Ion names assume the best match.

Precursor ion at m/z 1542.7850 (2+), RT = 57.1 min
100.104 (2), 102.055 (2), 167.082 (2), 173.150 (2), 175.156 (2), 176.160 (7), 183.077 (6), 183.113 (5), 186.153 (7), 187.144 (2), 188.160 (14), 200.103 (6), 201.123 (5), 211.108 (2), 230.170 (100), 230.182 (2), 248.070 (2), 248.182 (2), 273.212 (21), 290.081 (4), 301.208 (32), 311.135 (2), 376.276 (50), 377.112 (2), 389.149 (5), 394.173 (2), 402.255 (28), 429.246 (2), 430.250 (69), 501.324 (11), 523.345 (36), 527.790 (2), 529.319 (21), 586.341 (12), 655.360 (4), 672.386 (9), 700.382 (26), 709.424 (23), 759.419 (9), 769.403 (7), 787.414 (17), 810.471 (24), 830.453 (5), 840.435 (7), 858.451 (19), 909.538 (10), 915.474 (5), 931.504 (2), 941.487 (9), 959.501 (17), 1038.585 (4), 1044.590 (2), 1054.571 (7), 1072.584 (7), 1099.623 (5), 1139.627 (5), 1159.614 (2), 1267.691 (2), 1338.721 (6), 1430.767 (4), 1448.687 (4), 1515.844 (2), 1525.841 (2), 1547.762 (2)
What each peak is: 376.276 is y1 +K(+229.16) | 523.345 is y2 +F | 709.424 is y3 +W | 810.471 is y4 +T | 909.538 is y5 +V | 1038.585 is y6 +E | 1139.627 is y7 +T | 1267.691 is y8 +Q | 1338.721 is y9 +A | 301.208 is b1 +(+229.16)-A | 430.250 is b2 +E | 529.319 is b3 +V | 586.341 is b4 +G | 700.382 is b5 +N | 787.414 is b6 +S | 858.451 is b7 +A | 959.501 is b8 +T | 1072.584 is b9 +L | 1159.614 is b10 +S | 1448.687 is b12 +C(+57.02)E | 1547.762 is b13 +V | 769.403 is b6-H2O | 840.435 is b7-H2O | 941.487 is b8-H2O | 1054.571 is b9-H2O | 273.212 is a1 | 402.255 is a2 | 501.324 is a3 | 672.386 is a5 | 759.419 is a6 | 830.453 is a7 | 931.504 is a8 | 1044.590 is a9 | 183.113 is LS-H2O internal | 200.103 is AQ internal | 201.123 is LS internal | 248.070 is SC(+57.02) internal | 290.081 is C(+57.02)E internal | 377.112 is SC(+57.02)E internal | 389.149 is C(+57.02)EV internal | 102.055 is Imm-E | 230.170 is cleaved tag
Top candidate: (+229.16)-AEVGNSATLSC(+57.02)EVAQAQTEVTWFK(+229.16)
Probability correct: 0.99
Molecular formula: C129[13C]8H216N32[15N]2O44S
Precursor error: -2.8 ppm
Share of listed intensity explained: 89%
Cleavages seen: 21 of 23
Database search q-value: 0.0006
Source protein: Obscurin (Obscn, A2AAJ9)
Protein's organism: Mus musculus
Residues the ladder does not order: C11-E12, A14-Q15

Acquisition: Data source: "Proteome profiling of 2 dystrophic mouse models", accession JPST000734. Sample: Mus musculus. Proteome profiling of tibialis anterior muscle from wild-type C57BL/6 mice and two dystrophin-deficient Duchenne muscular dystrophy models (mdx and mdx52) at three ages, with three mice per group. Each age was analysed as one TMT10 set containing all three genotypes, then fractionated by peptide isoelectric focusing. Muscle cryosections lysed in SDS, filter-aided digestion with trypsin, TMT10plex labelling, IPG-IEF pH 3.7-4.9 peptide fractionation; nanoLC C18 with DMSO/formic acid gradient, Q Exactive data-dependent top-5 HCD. The protein sample was treated with trypsin for digestion. Fragmentation: HCD; instrument: Q Exactive.